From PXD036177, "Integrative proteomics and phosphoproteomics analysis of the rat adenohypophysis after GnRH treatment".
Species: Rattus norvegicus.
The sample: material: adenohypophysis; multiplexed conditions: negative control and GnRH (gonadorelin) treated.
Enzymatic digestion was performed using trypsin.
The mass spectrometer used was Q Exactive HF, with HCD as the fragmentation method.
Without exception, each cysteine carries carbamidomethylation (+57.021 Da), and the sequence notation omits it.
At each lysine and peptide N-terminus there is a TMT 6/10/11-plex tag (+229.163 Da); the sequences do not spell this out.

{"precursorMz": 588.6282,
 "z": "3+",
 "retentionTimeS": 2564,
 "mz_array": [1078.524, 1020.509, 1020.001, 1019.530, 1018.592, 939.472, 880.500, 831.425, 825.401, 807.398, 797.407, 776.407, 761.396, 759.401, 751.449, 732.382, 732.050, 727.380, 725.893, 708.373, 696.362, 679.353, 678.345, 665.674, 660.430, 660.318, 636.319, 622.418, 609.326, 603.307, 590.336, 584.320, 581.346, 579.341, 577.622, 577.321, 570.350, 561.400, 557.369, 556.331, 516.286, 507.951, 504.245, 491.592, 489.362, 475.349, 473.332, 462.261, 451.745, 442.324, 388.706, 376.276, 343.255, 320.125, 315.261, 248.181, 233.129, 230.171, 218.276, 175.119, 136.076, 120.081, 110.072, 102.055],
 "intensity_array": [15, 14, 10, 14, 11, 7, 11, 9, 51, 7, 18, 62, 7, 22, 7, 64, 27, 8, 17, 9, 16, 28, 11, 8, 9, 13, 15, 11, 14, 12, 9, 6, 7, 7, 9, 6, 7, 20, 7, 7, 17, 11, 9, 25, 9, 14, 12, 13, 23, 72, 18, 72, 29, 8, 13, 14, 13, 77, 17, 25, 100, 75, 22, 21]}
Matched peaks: 102.06 (imm E), 120.08 (imm F), 136.08 (imm Y), 175.12 (y1), 230.17 (cleaved tag), 388.71 (y6^2), 462.26 (b2), 516.29 (y4), 609.33 (b3), 678.35 (b4-18), 679.35 (y5), 696.36 (b4), 776.41 (y6), 797.41 (a5), 807.40 (b5-18), 825.40 (b5), 939.47 (y7)
Possible peptides: {"MTFSEYPYNNLR": "99%"}
Elemental formula: C77[13C]4H119N18[15N]O23S
Calculated monoisotopic mass: 1762.8551 Da
Bond coverage: 8 of 11
Measured neutral mass: 1762.863 Da
Residues whose order the peaks leave open: M1-T2, N9-L11